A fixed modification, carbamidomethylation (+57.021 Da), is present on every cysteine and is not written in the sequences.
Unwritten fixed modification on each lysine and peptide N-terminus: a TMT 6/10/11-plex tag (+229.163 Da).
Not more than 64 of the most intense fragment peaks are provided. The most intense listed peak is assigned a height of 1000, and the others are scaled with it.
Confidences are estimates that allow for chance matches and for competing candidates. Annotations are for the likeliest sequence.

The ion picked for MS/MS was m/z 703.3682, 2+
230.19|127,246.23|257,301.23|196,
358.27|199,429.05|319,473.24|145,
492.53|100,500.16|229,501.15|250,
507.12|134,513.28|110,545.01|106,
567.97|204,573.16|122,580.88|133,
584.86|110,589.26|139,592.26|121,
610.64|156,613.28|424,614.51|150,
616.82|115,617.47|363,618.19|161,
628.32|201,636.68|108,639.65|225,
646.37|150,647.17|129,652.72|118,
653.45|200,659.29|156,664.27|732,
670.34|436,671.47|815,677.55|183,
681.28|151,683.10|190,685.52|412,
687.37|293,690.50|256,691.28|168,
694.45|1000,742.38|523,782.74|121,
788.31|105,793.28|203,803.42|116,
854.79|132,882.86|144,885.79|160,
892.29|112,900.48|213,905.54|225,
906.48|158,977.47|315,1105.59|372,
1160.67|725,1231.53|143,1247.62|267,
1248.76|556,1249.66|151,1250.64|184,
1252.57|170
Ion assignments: y2 = 246.23, b1 = 301.23, b2 = 358.27, b3 = 429.05, b4 = 500.16, y5-H2O = 589.26, b5 = 613.28, y6 = 664.27, precursor-H2O^2+ = 694.45, b6 = 742.38, y7 = 793.28, b8 = 900.48, y9 = 977.47, y11 = 1105.59, b10 = 1160.67, b11 = 1231.53
Putative IDs:
1) AGAALEGTMEAR	99%
Formula: C55[13C]4H101N16[15N]O20S; Monoisotopic mass: 1404.7234 Da; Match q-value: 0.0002; Protein's organism: Paratrimastix pyriformis; Order taken from the database: G7-T8, M9-E10

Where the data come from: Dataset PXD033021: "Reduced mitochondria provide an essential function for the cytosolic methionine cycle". Material from Paratrimastix pyriformis was analysed. Sample details: material: cells; tmt channels: differential centrifugation subcellular fractions (LOPIT). The sample was digested using trypsin. Peptides were fragmented with CID and the spectra were recorded on Orbitrap Fusion. Fragment m/z values are accurate only to about 0.5.